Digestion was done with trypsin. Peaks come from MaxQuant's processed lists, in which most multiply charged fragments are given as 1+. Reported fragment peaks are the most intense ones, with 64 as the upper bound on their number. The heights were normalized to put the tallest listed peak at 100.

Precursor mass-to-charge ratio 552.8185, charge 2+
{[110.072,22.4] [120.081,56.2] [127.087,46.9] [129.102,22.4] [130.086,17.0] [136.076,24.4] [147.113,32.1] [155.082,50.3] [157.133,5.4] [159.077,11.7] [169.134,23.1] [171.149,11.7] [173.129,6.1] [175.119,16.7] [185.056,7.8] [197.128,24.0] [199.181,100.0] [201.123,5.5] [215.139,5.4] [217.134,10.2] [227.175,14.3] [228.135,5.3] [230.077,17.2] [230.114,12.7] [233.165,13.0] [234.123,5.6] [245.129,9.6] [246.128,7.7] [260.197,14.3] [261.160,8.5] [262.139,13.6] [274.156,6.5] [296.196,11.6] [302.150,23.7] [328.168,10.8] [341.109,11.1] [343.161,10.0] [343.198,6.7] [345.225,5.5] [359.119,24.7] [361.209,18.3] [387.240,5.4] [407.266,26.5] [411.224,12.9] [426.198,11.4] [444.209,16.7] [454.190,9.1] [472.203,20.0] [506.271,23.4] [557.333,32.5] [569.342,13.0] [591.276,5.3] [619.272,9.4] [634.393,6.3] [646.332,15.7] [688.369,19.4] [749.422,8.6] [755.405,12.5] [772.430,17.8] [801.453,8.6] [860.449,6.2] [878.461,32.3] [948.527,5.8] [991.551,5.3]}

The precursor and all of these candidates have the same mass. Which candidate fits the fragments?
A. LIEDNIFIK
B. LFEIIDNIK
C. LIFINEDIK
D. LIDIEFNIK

Option A: LIEDNIFIK.

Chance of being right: 99%
Peak assignments: 120.081 immonium F, 129.102 y1-H2O, 130.086 y1-NH3, 147.113 y1, 199.181 a2, 227.175 b2, 260.197 y2, 341.109 internal EDN-H2O, 343.161 internal DNI, 359.119 internal EDN, 407.266 y3, 472.203 internal IEDN, 634.393 y5, 749.422 y6, 860.449 y7-H2O, 878.461 y7, 991.551 y8